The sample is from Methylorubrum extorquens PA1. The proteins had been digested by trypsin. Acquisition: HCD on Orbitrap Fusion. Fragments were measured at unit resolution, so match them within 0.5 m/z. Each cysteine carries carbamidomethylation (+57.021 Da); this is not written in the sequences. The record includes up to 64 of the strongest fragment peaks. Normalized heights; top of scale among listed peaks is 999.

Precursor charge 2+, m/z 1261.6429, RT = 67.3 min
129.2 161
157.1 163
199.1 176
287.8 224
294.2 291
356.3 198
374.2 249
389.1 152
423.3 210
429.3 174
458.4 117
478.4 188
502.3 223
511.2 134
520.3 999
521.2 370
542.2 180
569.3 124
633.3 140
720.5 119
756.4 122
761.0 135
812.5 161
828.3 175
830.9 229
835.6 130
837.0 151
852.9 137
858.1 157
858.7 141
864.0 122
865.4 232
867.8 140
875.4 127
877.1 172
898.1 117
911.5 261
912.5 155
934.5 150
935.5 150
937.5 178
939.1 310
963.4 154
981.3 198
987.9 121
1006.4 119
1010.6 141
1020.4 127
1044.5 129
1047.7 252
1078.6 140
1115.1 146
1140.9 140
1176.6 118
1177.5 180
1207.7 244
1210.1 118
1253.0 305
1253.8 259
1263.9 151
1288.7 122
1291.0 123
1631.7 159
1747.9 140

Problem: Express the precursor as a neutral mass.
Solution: In daltons, 2521.271, from (m/z − 1.00728) × 2.

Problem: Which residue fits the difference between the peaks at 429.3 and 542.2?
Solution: The spacing comes out at 112.9. That corresponds to leucine or isoleucine (L/I), residue mass 113.1.

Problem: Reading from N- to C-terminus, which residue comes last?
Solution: Lysine, symbol K.

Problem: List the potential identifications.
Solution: AATANIAYDDKVIELSQAQPEFK (prob. 99%)

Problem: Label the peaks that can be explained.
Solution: 129.2 is y1-H2O, 294.2 is y2, 423.3 is y3, 429.3 is b5, 502.3 is y4-H2O, 520.3 is y4, 521.2 is y4 M+1, 542.2 is b6, 934.5 is y8, 1006.4 is b10, 1047.7 is y9, 1115.1 is b21^2+, 1176.6 is y10, 1253.0 is parent-H2O^2+, 1631.7 is y14